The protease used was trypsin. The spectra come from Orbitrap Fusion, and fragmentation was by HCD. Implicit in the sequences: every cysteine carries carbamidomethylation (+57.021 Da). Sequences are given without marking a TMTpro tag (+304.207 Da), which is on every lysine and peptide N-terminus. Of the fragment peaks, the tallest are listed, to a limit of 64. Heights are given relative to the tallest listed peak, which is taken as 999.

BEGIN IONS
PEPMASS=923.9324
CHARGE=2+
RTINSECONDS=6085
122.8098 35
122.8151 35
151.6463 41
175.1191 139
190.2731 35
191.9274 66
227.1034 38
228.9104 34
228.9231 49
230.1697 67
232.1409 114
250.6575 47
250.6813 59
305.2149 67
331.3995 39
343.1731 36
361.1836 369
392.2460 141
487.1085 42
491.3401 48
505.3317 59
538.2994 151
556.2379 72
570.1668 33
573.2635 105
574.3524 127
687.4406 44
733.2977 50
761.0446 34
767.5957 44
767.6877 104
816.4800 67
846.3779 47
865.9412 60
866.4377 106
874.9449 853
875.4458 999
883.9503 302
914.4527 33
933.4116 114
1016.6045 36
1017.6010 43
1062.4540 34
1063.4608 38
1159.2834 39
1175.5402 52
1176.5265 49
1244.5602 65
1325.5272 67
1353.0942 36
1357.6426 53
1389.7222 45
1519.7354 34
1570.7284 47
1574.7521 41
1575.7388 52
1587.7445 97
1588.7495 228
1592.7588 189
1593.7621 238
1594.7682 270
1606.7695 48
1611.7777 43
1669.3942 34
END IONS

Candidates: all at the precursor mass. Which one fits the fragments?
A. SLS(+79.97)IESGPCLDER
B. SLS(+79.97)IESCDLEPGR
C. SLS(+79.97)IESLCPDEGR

Choose C, SLS(+79.97)IESLCPDEGR.

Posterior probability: 99%
Ion assignments: y(1) at 175.12, y(2) at 232.14, whole tag at 305.21, y(3)-H2O at 343.17, y(3) at 361.18, b(1) at 392.25, b(2) at 505.33, y(5)-NH3 at 556.24, y(5) at 573.26, b(3)-H3PO4 at 574.35, b(4)-H3PO4 at 687.44, y(6) at 733.30, b(5)-H3PO4 at 816.48, y(7) at 846.38, precursor-H3PO4 2+ at 874.94, precursor-H3PO4 2+ iso1 at 875.45, b(5) at 914.45, y(8) at 933.41, b(7)-H3PO4 at 1016.60, b(7)-H3PO4 iso1 at 1017.60, y(9) at 1062.45, y(9) iso1 at 1063.46, y(10) at 1175.54, y(11)-H3PO4 at 1244.56, y(12)-H3PO4 at 1357.64